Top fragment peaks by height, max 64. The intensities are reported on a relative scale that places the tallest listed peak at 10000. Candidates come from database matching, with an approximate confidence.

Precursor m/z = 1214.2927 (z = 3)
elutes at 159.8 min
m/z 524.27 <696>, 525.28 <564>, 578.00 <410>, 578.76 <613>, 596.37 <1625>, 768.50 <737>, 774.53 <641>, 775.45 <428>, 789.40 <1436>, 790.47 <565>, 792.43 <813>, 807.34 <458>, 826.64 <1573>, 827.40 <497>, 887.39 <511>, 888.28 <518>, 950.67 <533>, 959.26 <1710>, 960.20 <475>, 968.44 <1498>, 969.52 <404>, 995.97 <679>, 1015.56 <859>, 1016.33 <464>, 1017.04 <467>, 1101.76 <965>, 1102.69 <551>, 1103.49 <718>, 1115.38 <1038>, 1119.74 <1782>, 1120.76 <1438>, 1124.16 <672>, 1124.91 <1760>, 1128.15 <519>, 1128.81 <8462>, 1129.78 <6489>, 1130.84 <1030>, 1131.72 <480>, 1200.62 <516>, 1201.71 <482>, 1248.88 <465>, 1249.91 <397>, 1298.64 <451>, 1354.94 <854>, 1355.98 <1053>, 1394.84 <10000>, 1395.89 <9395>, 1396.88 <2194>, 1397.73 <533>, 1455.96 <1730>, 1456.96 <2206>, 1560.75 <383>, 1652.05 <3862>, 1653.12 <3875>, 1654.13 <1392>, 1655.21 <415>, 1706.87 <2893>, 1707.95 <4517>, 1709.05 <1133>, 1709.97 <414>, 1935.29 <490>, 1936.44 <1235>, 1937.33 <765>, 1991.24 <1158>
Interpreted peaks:
y10: 1103.49
y11: 1200.62
y13: 1394.84
y17: 1706.87
b6: 774.53
b8: 1015.56
b9: 1128.81
b11: 1354.94
b12: 1455.96
b14: 1652.05
b14^2+: 826.64
b17: 1935.29
b17^2+: 968.44
b21^2+: 1124.16
b17-H2O^2+: 959.26
b21-H2O^2+: 1115.38
b9 M+1: 1129.78
y11 M+1: 1201.71
y13 M+1: 1395.89
b14 M+1: 1653.12
Proposed peptides:
- (tmt)-GSLATDIQLPETPVPSVPGSAPPPPPQDDAGLYQ 0.90
Modified residues: a TMT 6/10/11-plex tag on the N-terminus
Elemental formula: C160[13C]4H255N38[15N]O54
Monoisotopic mass: 3639.8511 Da
Bonds covered: 10 of 33
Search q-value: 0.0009
Protein: Cell division control protein 48 E (PAPYR_6990, A0ABQ8UE22)
Protein positions: 831-864
Stretches of unproven order: G1-D6, I7-Q8, P10-E11, P13-V14, P15-V17, P18-A21, P25-Q34

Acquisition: Sample organism: Paratrimastix pyriformis. The sample: material: cells; tmt channels: differential centrifugation subcellular fractions (LOPIT). For digestion, trypsin was used. Which instrument and fragmentation? Orbitrap Fusion and CID. Expect fragment mass errors of up to 0.5 m/z.